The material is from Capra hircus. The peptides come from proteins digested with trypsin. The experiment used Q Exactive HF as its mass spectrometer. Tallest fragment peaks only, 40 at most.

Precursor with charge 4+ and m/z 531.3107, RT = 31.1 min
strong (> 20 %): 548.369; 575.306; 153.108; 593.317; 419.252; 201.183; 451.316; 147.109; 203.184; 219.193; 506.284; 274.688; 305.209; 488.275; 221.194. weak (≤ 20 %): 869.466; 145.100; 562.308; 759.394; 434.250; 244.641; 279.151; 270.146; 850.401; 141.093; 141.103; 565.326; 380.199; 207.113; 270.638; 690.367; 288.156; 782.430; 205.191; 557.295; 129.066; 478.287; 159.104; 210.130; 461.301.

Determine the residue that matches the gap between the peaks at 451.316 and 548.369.
With a residue mass of 97.053, proline (P) matches the gap of 97.053.

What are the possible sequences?
[+304.2054]-NSSISSFK[+304.2054]DPK[+304.2054] 99%

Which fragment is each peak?
- 548.369: y2
- 575.306: b3-H2O
- 593.317: b3
- 419.252: b1
- 451.316: y1
- 506.284: b2
- 274.688: y2++
- 305.209: whole tag
- 488.275: b2-H2O
- 565.326: a3
- 288.156: internal SSI
- 782.430: internal SFK[+304.2054]D
- 478.287: a2

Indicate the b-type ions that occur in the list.
b1, b2 and b3.